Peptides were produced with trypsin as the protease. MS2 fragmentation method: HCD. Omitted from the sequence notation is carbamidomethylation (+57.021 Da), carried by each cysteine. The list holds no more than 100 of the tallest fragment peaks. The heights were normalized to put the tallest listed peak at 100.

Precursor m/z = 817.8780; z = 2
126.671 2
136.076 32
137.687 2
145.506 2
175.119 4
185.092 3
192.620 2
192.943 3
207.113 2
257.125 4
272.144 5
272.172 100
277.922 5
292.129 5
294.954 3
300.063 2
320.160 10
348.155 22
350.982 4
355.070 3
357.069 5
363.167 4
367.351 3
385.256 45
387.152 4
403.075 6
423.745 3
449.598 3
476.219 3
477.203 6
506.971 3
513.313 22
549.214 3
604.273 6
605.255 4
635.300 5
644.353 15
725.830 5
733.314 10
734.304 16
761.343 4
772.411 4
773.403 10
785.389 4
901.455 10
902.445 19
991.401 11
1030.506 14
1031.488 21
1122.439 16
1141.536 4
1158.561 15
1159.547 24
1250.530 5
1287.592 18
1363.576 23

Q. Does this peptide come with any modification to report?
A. Yes, list carbamylation on the N-terminus.

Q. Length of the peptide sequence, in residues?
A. 13 residues.

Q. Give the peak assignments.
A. 175.119: y1, 272.172: y2, 385.256: y3, 513.313: y4, 644.353: y5, 772.411: y6, 901.455: y7, 1030.506: y8, 1158.561: y9, 477.203: b4, 734.304: b6, 991.401: b8, 1122.439: b9, 1250.530: b10, 1363.576: b11, 1141.536: y9-NH3, 635.300: y10-NH3++, 257.125: int. QQ, 292.129: int. YQ, 363.167: int. AYQ, 387.152: int. QEE, 136.076: immonium Y

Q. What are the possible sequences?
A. (carb)-AAYQQEEQMQLPR [0.90]

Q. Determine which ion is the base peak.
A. The peak at m/z 272.172 is assigned to y2, which represents the last 2 residues (PR), charge 1+.

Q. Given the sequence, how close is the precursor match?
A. The expected m/z is 817.8832, making the error -6.4 ppm.